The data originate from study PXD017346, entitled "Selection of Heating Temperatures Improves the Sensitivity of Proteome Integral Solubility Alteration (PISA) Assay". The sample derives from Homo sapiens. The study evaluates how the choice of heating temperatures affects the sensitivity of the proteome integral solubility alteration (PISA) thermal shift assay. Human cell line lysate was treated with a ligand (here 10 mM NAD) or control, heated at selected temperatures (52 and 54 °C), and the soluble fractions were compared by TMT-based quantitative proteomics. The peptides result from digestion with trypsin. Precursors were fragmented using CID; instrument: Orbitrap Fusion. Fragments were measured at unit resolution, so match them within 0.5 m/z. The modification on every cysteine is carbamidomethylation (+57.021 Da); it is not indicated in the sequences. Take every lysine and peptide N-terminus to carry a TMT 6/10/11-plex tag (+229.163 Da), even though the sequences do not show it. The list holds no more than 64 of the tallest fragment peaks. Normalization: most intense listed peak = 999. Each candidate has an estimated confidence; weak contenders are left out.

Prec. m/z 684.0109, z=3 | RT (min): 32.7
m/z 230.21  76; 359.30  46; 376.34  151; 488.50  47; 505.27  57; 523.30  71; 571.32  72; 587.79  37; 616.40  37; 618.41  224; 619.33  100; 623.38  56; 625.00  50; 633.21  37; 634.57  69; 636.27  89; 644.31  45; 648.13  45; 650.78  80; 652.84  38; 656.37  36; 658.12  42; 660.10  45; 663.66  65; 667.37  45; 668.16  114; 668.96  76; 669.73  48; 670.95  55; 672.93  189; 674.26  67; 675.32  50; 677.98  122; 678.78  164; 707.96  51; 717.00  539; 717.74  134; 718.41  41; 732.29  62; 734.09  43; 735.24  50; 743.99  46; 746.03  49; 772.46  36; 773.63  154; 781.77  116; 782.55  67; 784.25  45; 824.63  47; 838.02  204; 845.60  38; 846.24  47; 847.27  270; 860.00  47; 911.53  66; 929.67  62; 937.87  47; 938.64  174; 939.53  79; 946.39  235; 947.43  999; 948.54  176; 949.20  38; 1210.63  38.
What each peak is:
| m/z | ion |
|---|---|
| 376.34 | y1 |
| 505.27 | y2 |
| 618.41 | y3 |
| 929.67 | y6 |
| 644.31 | y9++ |
| 717.74 | y10++ |
| 781.77 | y11++ |
| 616.40 | b3 |
| 717.00 | b10++ |
| 773.63 | b11++ |
| 677.98 | p-H2O+++ |
| 619.33 | y3 isotope |
Interpretation: EEQFNMLSSDLEK + a sodium ion in place of a proton (+21.982 Da) (site open)
Probability: 0.90
From protein: CAP-Gly domain-containing linker protein 1 (CLIP1, P30622)
Protein positions: 885-897
Precursor neutral mass: 2049.011 Da